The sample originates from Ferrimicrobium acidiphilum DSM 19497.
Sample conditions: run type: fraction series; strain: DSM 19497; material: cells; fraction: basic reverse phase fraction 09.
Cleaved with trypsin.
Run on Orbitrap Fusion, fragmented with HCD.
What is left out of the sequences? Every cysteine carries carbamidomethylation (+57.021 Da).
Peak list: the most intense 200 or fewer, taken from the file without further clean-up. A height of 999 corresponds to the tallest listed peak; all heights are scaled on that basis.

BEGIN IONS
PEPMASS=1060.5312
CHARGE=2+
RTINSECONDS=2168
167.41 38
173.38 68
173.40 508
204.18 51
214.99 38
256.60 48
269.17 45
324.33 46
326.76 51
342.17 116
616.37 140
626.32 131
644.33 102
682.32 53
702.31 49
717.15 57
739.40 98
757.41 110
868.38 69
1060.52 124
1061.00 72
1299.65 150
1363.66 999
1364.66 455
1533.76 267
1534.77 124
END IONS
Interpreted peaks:
868.38 y_8
1363.66 y_13
1533.76 y_15
644.33 b_7
757.41 b_8
1299.65 y_13-CH4SO
626.32 b_7-H2O
739.40 b_8-H2O
1364.66 y_13 M+1
1534.77 y_15 M+1
Matches:
#1 SAISEVGLPEGLVGM(+15.99)ATETSR (0.60)
Measured neutral mass: 2119.048 Da